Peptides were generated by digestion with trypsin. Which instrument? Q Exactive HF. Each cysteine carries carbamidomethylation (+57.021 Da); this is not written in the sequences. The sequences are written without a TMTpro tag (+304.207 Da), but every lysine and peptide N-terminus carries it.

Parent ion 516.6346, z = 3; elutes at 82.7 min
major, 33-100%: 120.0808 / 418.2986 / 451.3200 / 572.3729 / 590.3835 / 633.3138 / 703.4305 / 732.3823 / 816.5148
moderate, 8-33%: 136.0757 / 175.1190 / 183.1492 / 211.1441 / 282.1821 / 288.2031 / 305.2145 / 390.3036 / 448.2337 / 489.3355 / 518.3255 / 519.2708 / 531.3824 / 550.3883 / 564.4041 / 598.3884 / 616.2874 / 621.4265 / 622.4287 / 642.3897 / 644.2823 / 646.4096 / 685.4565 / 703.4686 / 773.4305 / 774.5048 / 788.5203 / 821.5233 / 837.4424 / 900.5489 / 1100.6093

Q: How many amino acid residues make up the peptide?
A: Peptide length = 11 residues.

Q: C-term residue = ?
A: R, arginine.

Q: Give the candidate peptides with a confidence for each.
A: LIDGLVNACIR
Confidence: 99%

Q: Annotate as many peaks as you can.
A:
y1 175.1190
y2 288.2031
y3 448.2337
y4 519.2708
y5 633.3138
y6 732.3823
b1 418.2986
b2 531.3824
b3 646.4096
b4 703.4305
b5 816.5148
y5-NH3 616.2874
a1 390.3036
a5 788.5203
tag ion 305.2145

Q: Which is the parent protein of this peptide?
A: Transmembrane protein 94 (Tmem94, A0A8I6AA40), residues 898 to 908; number of other genes with the same peptide: 1.